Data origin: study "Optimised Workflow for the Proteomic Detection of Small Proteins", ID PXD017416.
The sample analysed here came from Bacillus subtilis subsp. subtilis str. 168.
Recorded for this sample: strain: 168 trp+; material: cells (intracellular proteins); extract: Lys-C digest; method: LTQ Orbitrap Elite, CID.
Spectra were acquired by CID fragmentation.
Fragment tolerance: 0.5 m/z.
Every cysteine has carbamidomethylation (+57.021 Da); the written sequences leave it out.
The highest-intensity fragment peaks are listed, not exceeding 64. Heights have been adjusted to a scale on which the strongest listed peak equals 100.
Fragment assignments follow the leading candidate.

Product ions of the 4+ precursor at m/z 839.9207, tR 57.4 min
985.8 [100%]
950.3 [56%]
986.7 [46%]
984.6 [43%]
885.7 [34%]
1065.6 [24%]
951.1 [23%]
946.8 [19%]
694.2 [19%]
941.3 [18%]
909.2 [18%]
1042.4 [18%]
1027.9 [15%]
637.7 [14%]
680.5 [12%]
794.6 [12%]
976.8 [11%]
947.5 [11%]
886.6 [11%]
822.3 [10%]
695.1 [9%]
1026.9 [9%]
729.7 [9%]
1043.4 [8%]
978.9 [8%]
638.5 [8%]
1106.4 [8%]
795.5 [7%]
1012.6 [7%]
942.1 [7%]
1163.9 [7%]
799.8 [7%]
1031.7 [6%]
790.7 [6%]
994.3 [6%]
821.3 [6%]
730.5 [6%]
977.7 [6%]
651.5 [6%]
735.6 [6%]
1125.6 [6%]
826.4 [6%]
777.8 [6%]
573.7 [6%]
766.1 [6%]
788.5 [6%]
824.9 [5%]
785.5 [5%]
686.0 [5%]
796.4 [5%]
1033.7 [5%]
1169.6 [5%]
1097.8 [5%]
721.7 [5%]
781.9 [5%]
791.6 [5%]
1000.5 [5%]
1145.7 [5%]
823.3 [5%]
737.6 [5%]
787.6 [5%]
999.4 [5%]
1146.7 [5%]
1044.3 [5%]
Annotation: y17^2+ at 985.8 | y16^2+ at 950.3 | y25^3+ at 984.6 | y15^2+ or y7 at 885.7 | y24^3+ at 946.8 | b11^2+ at 694.2 | y18^2+ at 1042.4 | b10^2+ at 637.7 | b13^2+ at 794.6 | y26^3+ or b26-H2O^3+ at 1026.9 | b8 at 1031.7 | y10 at 1169.6 | y8 at 999.4
Best match: YN(deam)QLLRIEDQLAETAQYHGINSFYNLNK (0.30); YNQ(deam)LLRIEDQLAETAQYHGINSFYNLNK (0.20); YNQLLRIEDQLAETAQ(deam)YHGINSFYNLNK (0.15); YNQLLRIEDQ(deam)LAETAQYHGINSFYNLNK (0.15)
The peaks do not settle the modification site.